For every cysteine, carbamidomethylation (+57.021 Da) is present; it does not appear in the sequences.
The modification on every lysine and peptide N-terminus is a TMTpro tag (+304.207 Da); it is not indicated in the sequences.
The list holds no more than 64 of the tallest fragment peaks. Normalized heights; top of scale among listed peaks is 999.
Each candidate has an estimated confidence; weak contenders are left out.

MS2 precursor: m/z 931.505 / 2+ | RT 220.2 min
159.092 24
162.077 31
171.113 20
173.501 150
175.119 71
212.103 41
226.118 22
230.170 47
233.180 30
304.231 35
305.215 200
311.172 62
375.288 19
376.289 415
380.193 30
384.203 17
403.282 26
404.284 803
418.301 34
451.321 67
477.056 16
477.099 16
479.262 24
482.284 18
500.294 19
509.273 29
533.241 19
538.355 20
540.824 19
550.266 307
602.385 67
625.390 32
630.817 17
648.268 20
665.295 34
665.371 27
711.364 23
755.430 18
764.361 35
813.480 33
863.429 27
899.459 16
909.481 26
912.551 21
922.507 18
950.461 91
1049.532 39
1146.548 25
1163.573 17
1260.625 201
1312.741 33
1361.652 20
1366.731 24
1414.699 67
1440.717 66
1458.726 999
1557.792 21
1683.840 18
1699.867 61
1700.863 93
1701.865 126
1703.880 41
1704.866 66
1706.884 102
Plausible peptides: unidentified
Precursor neutral mass: 1860.995 Da

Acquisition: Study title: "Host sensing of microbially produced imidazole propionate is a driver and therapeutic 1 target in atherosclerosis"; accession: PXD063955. The analysed material came from Mus musculus. The digestion used trypsin. MS/MS on Orbitrap Fusion, fragmentation by HCD.